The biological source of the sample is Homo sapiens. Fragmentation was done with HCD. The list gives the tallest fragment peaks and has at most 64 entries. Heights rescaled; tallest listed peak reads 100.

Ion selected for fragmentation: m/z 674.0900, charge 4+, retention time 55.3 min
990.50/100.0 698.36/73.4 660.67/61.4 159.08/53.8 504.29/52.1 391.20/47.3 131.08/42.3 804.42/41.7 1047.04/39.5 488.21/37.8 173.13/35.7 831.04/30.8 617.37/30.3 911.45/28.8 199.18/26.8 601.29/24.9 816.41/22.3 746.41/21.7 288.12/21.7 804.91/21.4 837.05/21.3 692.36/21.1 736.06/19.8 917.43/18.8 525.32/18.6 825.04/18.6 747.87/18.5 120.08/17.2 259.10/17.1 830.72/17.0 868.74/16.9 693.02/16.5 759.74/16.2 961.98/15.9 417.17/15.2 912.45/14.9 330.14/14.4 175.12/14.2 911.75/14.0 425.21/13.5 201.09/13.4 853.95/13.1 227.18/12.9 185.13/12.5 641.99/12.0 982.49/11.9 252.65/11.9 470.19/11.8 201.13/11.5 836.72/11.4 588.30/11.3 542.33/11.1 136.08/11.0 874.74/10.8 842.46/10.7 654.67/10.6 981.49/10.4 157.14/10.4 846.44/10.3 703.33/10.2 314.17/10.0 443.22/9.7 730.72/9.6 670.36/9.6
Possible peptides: {"SAEEAIIGTDVLQDHNAILDFEHR": "99%"}
Modifications: none | Molecular formula: C116H181N33O41 | Monoisotopic mass: 2692.3093 Da | Precursor mass error: +8.0 ppm | Intensity explained: 60% | From protein: Retroviral-like aspartic protease 1 (ASPRV1, Q53RT3) | Location: 278-301 | Species: Homo sapiens | Residues whose order the peaks leave open: S1-A2, Q13-I18, F21-H23
Ions assigned:
990.50/100.0 [y17^2+] 698.36/73.4 [y18^3+] 660.67/61.4 [y17^3+] 159.08/53.8 [b2] 504.29/52.1 [?] 391.20/47.3 [?] 131.08/42.3 [a2] 804.42/41.7 [y13^2+] 1047.04/39.5 [y18^2+] 488.21/37.8 [b5] 173.13/35.7 [?] 831.04/30.8 [?] 617.37/30.3 [?] 911.45/28.8 [y15^2+] 199.18/26.8 [II-CO internal] 601.29/24.9 [b6] 816.41/22.3 [y6] 746.41/21.7 [?] 288.12/21.7 [b3] 804.91/21.4 [?] 837.05/21.3 [?] 692.36/21.1 [?] 736.06/19.8 [y19^3+] 917.43/18.8 [?] 525.32/18.6 [?] 825.04/18.6 [?] 747.87/18.5 [y12^2+] 120.08/17.2 [Imm-F] 259.10/17.1 [EE internal] 830.72/17.0 [?] 868.74/16.9 [?] 693.02/16.5 [?] 759.74/16.2 [y20^3+] 961.98/15.9 [y16^2+] 417.17/15.2 [b4] 912.45/14.9 [?] 330.14/14.4 [AEE internal] 175.12/14.2 [y1] 911.75/14.0 [?] 425.21/13.5 [?] 201.09/13.4 [AE internal] 853.95/13.1 [y14^2+] 227.18/12.9 [II internal] 185.13/12.5 [AI internal] 641.99/12.0 [?] 982.49/11.9 [?] 252.65/11.9 [?] 470.19/11.8 [b5-H2O] 201.13/11.5 [?] 836.72/11.4 [?] 588.30/11.3 [y4] 542.33/11.1 [?] 136.08/11.0 [?] 874.74/10.8 [?] 842.46/10.7 [?] 654.67/10.6 [?] 981.49/10.4 [y17-H2O^2+] 157.14/10.4 [AI-CO internal] 846.44/10.3 [?] 703.33/10.2 [y5] 314.17/10.0 [EAI internal] 443.22/9.7 [EEAI internal] 730.72/9.6 [?] 670.36/9.6 [?]